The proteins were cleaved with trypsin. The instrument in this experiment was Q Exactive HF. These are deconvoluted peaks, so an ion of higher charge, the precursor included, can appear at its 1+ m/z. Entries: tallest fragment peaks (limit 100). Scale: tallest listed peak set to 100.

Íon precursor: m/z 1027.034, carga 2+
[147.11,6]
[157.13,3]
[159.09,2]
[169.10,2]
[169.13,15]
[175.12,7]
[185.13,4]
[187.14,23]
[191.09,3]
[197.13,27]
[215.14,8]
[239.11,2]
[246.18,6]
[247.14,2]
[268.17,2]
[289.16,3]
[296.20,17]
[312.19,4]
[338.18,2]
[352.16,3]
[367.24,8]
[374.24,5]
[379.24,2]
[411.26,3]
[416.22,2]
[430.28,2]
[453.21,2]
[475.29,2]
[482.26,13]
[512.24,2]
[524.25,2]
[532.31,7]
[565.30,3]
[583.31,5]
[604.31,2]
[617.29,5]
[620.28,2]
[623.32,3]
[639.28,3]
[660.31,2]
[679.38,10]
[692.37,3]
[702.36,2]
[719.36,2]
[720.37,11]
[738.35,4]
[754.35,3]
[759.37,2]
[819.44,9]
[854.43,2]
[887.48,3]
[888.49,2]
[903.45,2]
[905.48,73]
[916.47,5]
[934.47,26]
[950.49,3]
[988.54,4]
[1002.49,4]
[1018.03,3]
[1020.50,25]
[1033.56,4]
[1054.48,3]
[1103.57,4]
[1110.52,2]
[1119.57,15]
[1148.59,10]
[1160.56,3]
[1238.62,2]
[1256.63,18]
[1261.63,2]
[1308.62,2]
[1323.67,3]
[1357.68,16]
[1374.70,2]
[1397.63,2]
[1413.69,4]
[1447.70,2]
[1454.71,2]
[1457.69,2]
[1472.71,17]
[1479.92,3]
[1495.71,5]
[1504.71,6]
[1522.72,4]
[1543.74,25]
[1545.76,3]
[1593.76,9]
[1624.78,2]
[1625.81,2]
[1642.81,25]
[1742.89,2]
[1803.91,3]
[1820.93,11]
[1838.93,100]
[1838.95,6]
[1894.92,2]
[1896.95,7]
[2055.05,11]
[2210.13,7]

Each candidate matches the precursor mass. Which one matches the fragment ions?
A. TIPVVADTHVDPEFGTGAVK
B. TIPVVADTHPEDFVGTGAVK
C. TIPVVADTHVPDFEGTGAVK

A, TIPVVADTHVDPEFGTGAVK.

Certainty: confident
Assigned peaks: {"y1": 147.11, "a2": 187.14, "b2-H2O": 197.13, "b2": 215.14, "internal TH": 239.11, "y2": 246.18, "internal PVV": 296.20, "b3": 312.19, "internal THV": 338.18, "internal HVD": 352.16, "internal PVVA": 367.24, "y4": 374.24, "b4": 411.26, "internal DTHV": 453.21, "y5": 475.29, "internal PVVAD": 482.26, "y6": 532.31, "internal PVVADT": 583.31, "y7": 679.38, "y9": 905.48, "y10-H2O": 1002.49, "p-H2O²⁺": 1018.03, "y10": 1020.50, "b10": 1033.56, "y11": 1119.57, "b11": 1148.59, "y12-H2O": 1238.62, "y12": 1256.63, "y13": 1357.68, "b13": 1374.70, "y14-H2O": 1454.71, "y14": 1472.71, "y15": 1543.74, "y16": 1642.81, "y18-H2O": 1820.93, "y18": 1838.93}